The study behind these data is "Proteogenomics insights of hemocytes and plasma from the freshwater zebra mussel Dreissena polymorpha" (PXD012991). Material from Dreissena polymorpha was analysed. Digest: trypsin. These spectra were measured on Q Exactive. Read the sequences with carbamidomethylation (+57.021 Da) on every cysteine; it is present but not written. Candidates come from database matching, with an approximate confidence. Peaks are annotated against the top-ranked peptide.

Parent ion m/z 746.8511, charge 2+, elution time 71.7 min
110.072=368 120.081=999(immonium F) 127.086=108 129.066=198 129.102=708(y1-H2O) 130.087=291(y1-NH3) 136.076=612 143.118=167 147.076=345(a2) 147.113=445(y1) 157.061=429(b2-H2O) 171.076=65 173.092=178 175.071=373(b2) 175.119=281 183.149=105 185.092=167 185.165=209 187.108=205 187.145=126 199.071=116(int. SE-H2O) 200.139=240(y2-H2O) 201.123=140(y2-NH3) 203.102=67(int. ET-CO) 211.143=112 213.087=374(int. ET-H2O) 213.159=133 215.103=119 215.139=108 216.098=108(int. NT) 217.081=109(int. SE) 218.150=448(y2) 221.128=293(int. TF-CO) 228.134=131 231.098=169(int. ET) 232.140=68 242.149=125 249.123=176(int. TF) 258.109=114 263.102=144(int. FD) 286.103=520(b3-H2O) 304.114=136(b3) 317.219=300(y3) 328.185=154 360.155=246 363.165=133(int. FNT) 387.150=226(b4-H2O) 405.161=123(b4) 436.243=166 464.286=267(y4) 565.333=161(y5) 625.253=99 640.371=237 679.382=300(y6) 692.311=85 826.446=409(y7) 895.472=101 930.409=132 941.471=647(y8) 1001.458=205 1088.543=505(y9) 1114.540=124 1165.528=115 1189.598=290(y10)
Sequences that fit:
1) SSETFDFNTFVAK, 0.99
Chemical formula: C68H97N15O23 | Precursor error: -0.4 ppm | Explained intensity: 65% | Backbone bonds with an ion: 11 of 12 | Neutral mass: 1491.688 Da | Cleavage: one end was not made by the enzyme | Residues whose order the peaks leave open: none